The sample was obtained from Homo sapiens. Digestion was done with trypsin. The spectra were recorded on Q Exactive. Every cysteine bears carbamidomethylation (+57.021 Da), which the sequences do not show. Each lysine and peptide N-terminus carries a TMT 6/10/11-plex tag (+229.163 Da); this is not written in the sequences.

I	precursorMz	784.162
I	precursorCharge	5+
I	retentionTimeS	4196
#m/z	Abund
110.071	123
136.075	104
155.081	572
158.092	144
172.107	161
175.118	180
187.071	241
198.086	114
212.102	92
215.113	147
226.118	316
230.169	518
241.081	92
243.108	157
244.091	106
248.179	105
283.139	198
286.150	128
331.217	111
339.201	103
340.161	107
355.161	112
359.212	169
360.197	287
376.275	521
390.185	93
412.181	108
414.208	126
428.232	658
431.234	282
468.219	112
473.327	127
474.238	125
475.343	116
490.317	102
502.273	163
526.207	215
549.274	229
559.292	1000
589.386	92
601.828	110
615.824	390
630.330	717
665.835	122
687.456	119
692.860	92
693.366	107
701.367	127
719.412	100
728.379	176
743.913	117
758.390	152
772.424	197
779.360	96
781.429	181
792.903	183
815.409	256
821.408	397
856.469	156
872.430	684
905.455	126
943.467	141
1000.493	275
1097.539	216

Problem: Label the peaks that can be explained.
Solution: y1 +R (175.12), y4 +GAG (360.20), y5 +A (431.23), y6 +A (502.27), y7 +G (559.29), y8 +A (630.33), y9 +A (701.37), y10 +G (758.39), y11 +G (815.41), y12 +G (872.43), y13 +A (943.47), y14 +G (1000.49), y15 +P (1097.54), y15^2 (549.27), b1 +E (359.21), b2 +S[Phospho] (526.21), b4 +PR (779.36), b4^2 (390.19), b8^2 (615.82), b10^2 +PG (692.86), b11^2 +A (728.38), b12^2 +E (792.90), b13^2 +G (821.41), b15^2 +PA (905.46), y1-17 (158.09), y2-17 (215.11), y3-17 (286.15), y5-17 (414.21), b2-98 (428.23), b12-98^2 (743.91), b13-98^2 (772.42), b15-98^2 (856.47), a1 (331.22), PG internal (155.08), EG internal (187.07), PGA internal (226.12), GAGG internal (243.11), EGG internal (244.09), PGAG internal (283.14), PLQ internal (339.20), PGAGG internal (340.16), PGAE internal (355.16), PGAEG internal (412.18), intact tag (230.17), b10^2+i (693.37)

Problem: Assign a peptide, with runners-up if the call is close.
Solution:
* ES[Phospho]PRPLQLPGAEGPAIS[Phospho]DGEEGGGEPGAGGGAAGAAGAGR - 99%

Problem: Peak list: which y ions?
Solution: y1, y4, y5, y6, y7, y8, y9, y10, y11, y12, y13, y14 and y15.

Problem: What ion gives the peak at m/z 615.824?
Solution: m/z 615.824 is labelled b8^2, which refers to the first 8 residues (ESPRPLQL), charge 2+.

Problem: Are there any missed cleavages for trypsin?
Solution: Zero missed sites.

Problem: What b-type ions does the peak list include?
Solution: b1, b2, b4, b8, b10, b11, b12, b13 and b15.